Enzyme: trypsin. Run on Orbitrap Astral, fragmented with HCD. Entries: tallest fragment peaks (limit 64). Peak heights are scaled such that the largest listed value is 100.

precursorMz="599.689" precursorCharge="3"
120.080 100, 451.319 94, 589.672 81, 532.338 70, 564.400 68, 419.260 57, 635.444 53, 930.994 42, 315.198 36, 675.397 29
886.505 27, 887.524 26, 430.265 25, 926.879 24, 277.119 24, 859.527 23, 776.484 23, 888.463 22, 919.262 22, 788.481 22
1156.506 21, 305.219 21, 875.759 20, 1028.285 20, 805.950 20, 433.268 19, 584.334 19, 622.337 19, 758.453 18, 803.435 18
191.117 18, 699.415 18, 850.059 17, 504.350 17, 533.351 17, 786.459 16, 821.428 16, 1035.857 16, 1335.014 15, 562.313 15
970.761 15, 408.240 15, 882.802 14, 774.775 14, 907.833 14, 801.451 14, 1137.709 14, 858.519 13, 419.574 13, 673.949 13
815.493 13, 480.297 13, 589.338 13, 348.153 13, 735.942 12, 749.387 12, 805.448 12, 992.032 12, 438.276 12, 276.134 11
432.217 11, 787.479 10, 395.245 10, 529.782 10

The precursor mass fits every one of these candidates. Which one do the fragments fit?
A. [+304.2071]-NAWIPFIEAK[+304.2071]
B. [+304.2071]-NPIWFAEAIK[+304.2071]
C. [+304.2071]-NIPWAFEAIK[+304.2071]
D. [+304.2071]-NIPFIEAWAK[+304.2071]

C
Ion matches (b and y): 3 for A, 4 for B, 6 for C and 3 for D.

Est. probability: 99%
Identified fragments: 120.080 -> F immonium, 348.153 -> internal AFE, 419.260 -> b1, 451.319 -> y1, 504.350 -> a2, 532.338 -> b2, 564.400 -> y2, 635.444 -> y3, 886.505 -> b5